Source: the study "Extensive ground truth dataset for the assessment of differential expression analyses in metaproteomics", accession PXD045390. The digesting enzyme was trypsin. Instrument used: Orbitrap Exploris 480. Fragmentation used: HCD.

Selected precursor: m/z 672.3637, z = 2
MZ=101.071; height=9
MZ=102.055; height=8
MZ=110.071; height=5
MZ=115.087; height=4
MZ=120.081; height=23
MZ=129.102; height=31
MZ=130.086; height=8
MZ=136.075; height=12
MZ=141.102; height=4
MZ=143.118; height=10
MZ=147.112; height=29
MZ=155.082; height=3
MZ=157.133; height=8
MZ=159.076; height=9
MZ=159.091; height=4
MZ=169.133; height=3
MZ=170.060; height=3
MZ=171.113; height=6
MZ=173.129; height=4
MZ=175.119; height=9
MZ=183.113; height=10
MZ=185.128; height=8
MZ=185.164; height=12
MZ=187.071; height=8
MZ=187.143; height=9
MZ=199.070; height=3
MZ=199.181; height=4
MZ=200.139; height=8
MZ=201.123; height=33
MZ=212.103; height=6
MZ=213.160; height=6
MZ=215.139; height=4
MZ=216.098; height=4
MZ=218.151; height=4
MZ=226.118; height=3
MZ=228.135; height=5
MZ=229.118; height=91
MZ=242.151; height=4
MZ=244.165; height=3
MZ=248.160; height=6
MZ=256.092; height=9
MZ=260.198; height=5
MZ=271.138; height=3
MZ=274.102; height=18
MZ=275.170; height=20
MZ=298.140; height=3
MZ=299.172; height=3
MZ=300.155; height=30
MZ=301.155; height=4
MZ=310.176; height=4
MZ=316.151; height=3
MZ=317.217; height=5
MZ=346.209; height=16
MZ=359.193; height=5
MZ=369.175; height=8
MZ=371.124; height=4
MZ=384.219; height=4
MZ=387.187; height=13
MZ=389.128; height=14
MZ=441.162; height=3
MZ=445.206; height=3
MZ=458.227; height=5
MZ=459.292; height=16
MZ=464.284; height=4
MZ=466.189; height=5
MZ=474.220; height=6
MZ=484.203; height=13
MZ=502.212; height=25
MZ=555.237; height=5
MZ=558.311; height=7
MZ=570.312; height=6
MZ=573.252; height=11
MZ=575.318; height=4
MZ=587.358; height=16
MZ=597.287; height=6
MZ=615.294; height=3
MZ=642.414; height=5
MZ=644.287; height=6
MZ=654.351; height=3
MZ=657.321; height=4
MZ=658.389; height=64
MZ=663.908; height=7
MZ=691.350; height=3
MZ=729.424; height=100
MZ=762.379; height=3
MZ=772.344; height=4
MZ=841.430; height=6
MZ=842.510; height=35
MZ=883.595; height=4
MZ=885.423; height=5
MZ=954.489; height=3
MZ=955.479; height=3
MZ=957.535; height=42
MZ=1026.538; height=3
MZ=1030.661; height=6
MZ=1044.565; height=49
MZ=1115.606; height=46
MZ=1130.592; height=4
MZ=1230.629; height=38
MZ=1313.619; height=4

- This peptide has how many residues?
  Peptide length = 14 residues.

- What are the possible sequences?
  IDASDLAAQLAGAK, probability 0.99

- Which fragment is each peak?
  147.112 [y1 +K], 218.151 [y2 +A], 275.170 [y3 +G], 346.209 [y4 +A], 459.292 [y5 +L], 587.358 [y6 +Q], 658.389 [y7 +A], 729.424 [y8 +A], 842.510 [y9 +L], 957.535 [y10 +D], 1044.565 [y11 +S], 1115.606 [y12 +A], 558.311 [y12++], 1230.629 [y13 +D], 229.118 [b2 +ID], 300.155 [b3 +A], 387.187 [b4 +S], 502.212 [b5 +D], 615.294 [b6 +L], 885.423 [b9 +AAQ], 129.102 [y1-H2O], 130.086 [y1-NH3], 200.139 [y2-H2O], 369.175 [b4-H2O], 484.203 [b5-H2O], 597.287 [b6-H2O], 201.123 [a2], 359.193 [a4], 474.220 [a5], 157.133 [internal LA-CO], 159.076 [internal AS], 185.128 [internal LA], 187.071 [internal DA], 242.151 [internal QL], 256.092 [internal DAS-H2O], 271.138 [internal AAQ], 274.102 [internal DAS], 298.140 [internal SDL-H2O], 316.151 [internal SDL], 389.128 [internal DASD], 101.071 [Q immonium]

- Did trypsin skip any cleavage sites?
  Zero missed sites.